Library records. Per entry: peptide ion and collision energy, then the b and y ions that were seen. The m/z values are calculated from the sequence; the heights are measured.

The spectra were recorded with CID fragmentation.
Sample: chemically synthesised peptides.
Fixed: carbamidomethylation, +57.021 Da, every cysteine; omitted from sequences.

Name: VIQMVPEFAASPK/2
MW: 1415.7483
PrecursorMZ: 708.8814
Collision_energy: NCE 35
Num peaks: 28
213.160 1 b2+
244.166 1 y2+
331.198 2 y3+
341.218 9 b3+
375.195 1 y7++
402.235 1 y4+
423.721 5 y8++
472.259 11 b4+
473.256 4 y9++
473.272 4 y5+
538.776 1 y10++
571.327 47 b5+
602.805 29 y11++
620.340 1 y6+
659.347 2 y12++
668.380 1 b6+
749.383 1 y7+
797.423 1 b7+
846.436 100 y8+
944.491 1 b8+
945.504 13 y9+
1015.528 1 b9+
1076.544 13 y10+
1086.565 4 b10+
1173.597 2 b11+
1204.603 3 y11+
1270.650 1 b12+
1317.687 1 y12+

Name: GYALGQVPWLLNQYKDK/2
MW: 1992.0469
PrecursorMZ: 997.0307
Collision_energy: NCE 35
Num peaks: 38
292.129 2 b3+
390.235 1 y3+
405.213 3 b4+
462.235 1 b5+
511.287 1 y8++
553.298 4 y4+
590.293 5 b6+
604.327 1 y9++
652.854 5 y10++
681.357 6 y5+
689.362 15 b7+
702.388 2 y11++
766.417 1 y12++
786.414 2 b8+
794.928 7 y13++
795.400 16 y6+
851.470 11 y14++
866.464 6 b15++
886.988 9 y15++
908.484 12 y7+
923.978 6 b16++
968.520 10 y16++
972.494 5 b9+
1021.568 7 y8+
1085.578 5 b10+
1198.662 6 b11+
1207.647 3 y9+
1304.700 100 y10+
1312.705 2 b12+
1403.768 13 y11+
1440.763 2 b13+
1531.827 1 y12+
1588.848 6 y13+
1603.827 3 b14+
1701.932 1 y14+
1731.922 2 b15+
1772.969 1 y15+
1846.949 1 b16+

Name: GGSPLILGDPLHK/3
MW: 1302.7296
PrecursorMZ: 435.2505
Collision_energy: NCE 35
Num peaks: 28
142.589 1 y2++
147.113 2 y1+
199.132 4 y3++
202.082 9 b3+
247.658 65 y4++
284.172 2 y2+
299.135 1 b4+
305.171 3 y5++
333.682 6 y6++
397.256 46 y3+
412.219 2 b5+
446.766 20 y8++
494.309 13 y4+
503.308 22 y9++
525.303 2 b6+
551.835 100 y10++
579.319 3 b12++
595.351 62 y11++
609.336 6 y5+
623.861 1 y12++
638.387 1 b7+
666.357 18 y6+
695.409 1 b8+
779.441 5 y7+
810.436 1 b9+
892.525 1 y8+
907.488 1 b10+
1005.609 1 y9+

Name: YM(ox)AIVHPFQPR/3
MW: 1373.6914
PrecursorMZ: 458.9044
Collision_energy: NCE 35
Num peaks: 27
175.119 1 y1+
272.172 1 y2+
274.153 1 y4++
311.106 10 b2+
322.679 28 y5++
366.181 6 b6++
382.143 3 b3+
391.209 5 y6++
400.230 3 y3+
414.707 1 b7++
440.743 8 y7++
488.241 1 b8++
495.227 1 b4+
497.285 8 y8++
532.804 100 y9++
547.299 3 y4+
552.271 1 b9++
594.296 2 b5+
606.321 15 y10++
644.352 14 y5+
731.354 8 b6+
781.410 2 y6+
828.407 1 b7+
880.479 1 y7+
993.563 1 y8+
1064.600 1 y9+
1103.534 1 b9+

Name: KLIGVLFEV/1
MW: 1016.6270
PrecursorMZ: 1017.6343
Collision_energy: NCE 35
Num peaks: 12
355.270 5 b3+
394.197 2 y3+
412.292 1 b4+
507.281 1 y4+
511.360 20 b5+
606.350 4 y5+
624.444 36 b6+
663.371 2 y6+
771.513 44 b7+
776.455 6 y7+
889.539 7 y8+
900.555 100 b8+

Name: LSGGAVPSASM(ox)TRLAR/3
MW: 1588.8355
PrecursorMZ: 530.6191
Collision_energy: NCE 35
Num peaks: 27
175.119 1 y1+
180.124 1 y3++
201.123 7 b2+
246.156 1 y2+
258.145 1 b3+
258.174 1 y4++
308.698 1 y5++
315.166 1 b4+
359.240 2 y3+
386.203 7 b5+
461.250 1 y8++
485.272 14 b6+
504.766 2 y9++
515.341 2 y4+
553.293 67 y10++
582.325 1 b7+
602.827 22 y11++
638.346 5 y12++
666.856 7 y13++
695.367 100 y14++
708.369 1 b15++
738.883 29 y15++
763.424 1 y6+
827.426 1 b10+
850.456 1 y7+
921.493 1 y8+
974.461 1 b11+

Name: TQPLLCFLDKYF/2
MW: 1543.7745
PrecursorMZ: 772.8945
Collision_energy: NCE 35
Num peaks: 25
230.114 6 b2+
327.166 1 b3+
329.150 10 y2+
440.250 4 b4+
457.245 7 y3+
553.273 14 y8++
553.334 14 b5+
572.271 10 y4+
608.823 12 b10++
609.815 2 y9++
658.341 100 y10++
685.356 9 y5+
690.355 56 b11++
713.365 19 b6+
722.371 3 y11++
832.424 6 y6+
860.433 9 b7+
973.518 10 b8+
992.455 12 y7+
1088.544 14 b9+
1105.539 5 y8+
1216.639 24 b10+
1218.623 2 y9+
1315.676 56 y10+
1379.703 4 b11+

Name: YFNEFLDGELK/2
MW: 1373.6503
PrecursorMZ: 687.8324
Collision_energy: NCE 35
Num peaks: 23
260.197 8 y2+
281.148 1 y5++
311.139 21 b2+
337.690 1 y6++
389.239 2 y3+
411.224 1 y7++
425.182 9 b3+
446.261 22 y4+
532.767 5 y9++
554.225 20 b4+
561.288 34 y5+
606.301 4 y10++
674.372 44 y6+
701.293 8 b5+
814.377 9 b6+
821.440 66 y7+
929.404 10 b7+
950.483 28 y8+
986.425 1 b8+
1064.526 100 y9+
1115.468 7 b9+
1211.594 8 y10+
1228.552 6 b10+

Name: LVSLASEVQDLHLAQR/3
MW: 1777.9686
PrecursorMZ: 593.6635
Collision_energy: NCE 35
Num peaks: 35
175.119 1 y1+
213.160 24 b2+
244.153 1 y4++
300.192 6 b3+
303.178 1 y2+
312.682 2 y5++
369.224 6 y6++
374.215 2 y3+
413.276 3 b4+
426.738 5 y7++
484.313 10 b5+
487.299 3 y4+
490.767 7 y8++
540.301 12 y9++
571.345 3 b6+
624.358 2 y5+
646.846 1 b12++
648.339 100 y11++
683.857 82 y12++
700.388 3 b7+
703.388 1 b13++
737.442 1 y6+
738.906 1 b14++
799.456 2 b8+
802.936 1 b15++
833.450 16 y15++
852.469 1 y7+
927.515 2 b9+
980.527 1 y8+
1042.542 1 b10+
1079.596 1 y9+
1155.626 1 b11+
1208.638 1 y10+
1292.684 1 b12+
1366.707 1 y12+

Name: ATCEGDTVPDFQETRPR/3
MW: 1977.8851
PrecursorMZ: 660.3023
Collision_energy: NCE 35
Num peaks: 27
265.164 1 y4++
272.172 2 y2+
329.685 1 y5++
333.123 3 b3+
428.273 1 y3+
462.165 11 b4+
467.249 9 y7++
519.187 2 b5+
524.762 1 y8++
529.320 1 y4+
573.289 34 y9++
622.823 16 y10++
634.214 7 b6+
673.347 18 y11++
730.860 17 y12++
735.261 2 b7+
759.371 100 y13++
823.892 66 y14++
834.330 4 b8+
854.368 1 b15++
902.894 1 b16++
903.907 70 y15++
931.383 1 b9+
933.490 1 y7+
1046.410 1 b10+
1048.517 1 y8+
1450.579 1 b13+

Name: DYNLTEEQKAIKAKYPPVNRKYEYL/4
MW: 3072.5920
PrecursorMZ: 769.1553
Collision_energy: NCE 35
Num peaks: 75
279.098 6 b2+
291.161 1 y6+++
295.165 3 y2+
329.175 1 y7+++
358.187 1 y5++
362.198 1 y8+++
393.140 9 b3+
424.208 1 y3+
436.237 1 y6++
481.254 1 y11+++
493.259 2 y7++
502.260 1 b13+++
506.225 5 b4+
523.952 1 y12+++
561.259 1 b9++
587.271 3 y4+
590.330 6 y14+++
591.319 3 y9++
596.778 2 b10++
599.312 1 b15+++
607.272 2 b5+
628.024 4 y15+++
639.846 35 y10++
651.703 5 y16+++
664.014 2 b17+++
694.402 5 y17+++
697.037 2 b18+++
715.366 3 y5+
717.367 2 b12++
721.377 8 y11++
735.051 1 b19+++
752.886 5 b13++
780.102 3 y19+++
785.425 7 y12++
787.085 1 b20+++
816.933 12 b14++
820.943 21 y13++
823.116 25 y20+++
829.783 5 b21+++
856.799 100 y21+++
865.357 1 b7+
871.467 1 y6+
884.138 2 b22+++
884.991 21 y14++
894.494 42 y22+++
898.465 6 b15++
927.152 36 b23+++
932.508 50 y23+++
941.533 8 y15++
946.991 2 b16++
977.051 8 y16++
981.506 7 b24+++
985.510 3 y7+
986.862 2 y24+++
993.416 1 b8+
995.518 1 b17++
1041.099 2 y17++
1084.579 1 y8+
1105.128 3 y18++
1121.511 1 b9+
1169.650 2 y19++
1181.631 5 y9+
1192.548 3 b10+
1234.171 1 y20++
1244.171 1 b21++
1278.684 11 y10+
1284.695 2 y21++
1305.632 3 b11+
1325.703 1 b22++
1433.727 1 b12+
1441.747 2 y11+
1471.756 1 b24++
1479.790 1 y24++
1504.764 1 b13+
1569.842 1 y12+

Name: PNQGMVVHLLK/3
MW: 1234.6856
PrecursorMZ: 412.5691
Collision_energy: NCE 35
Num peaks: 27
147.113 17 y1+
187.144 4 y3++
212.103 35 b2+
255.674 31 y4++
260.197 12 y2+
305.208 46 y5++
340.162 21 b3+
354.742 45 y6++
373.281 36 y3+
397.183 33 b4+
420.262 4 y7++
432.213 44 b8++
448.773 46 y8++
488.755 67 b9++
510.340 100 y4+
512.802 36 y9++
528.224 64 b5+
545.297 36 b10++
569.824 79 y10++
609.408 87 y5+
627.292 50 b6+
708.477 35 y6+
726.360 10 b7+
839.517 2 y7+
863.419 3 b8+
896.539 13 y8+
976.503 1 b9+

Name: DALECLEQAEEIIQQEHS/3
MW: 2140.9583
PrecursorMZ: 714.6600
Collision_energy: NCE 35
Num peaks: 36
243.109 19 y2+
300.155 11 b3+
314.638 4 y5++
371.180 15 y6++
372.151 21 y3+
427.722 9 y7++
429.198 17 b4+
492.243 8 y8++
500.210 51 y4+
556.765 10 y9++
589.229 13 b5+
592.283 13 y10++
628.269 100 y5+
656.312 32 y11++
702.313 54 b6+
720.834 1 y12++
741.353 86 y6+
777.376 12 y13++
831.355 27 b7+
854.437 25 y7+
857.391 37 y14++
921.912 47 y15++
959.414 19 b8+
978.454 14 y16++
983.479 18 y8+
1013.973 4 y17++
1030.451 15 b9+
1112.522 4 y9+
1159.494 15 b10+
1183.559 6 y10+
1288.536 56 b11+
1311.618 1 y11+
1401.620 26 b12+
1440.660 1 y12+
1514.704 8 b13+
1642.763 1 b14+

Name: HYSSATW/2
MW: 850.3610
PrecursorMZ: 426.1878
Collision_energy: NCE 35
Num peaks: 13
205.097 45 y1+
238.100 1 b4++
301.130 1 b2+
306.145 16 y2+
324.143 1 b6++
377.182 1 y3+
388.162 1 b3+
464.214 1 y4+
475.194 1 b4+
546.231 18 b5+
551.246 1 y5+
647.278 100 b6+
714.309 1 y6+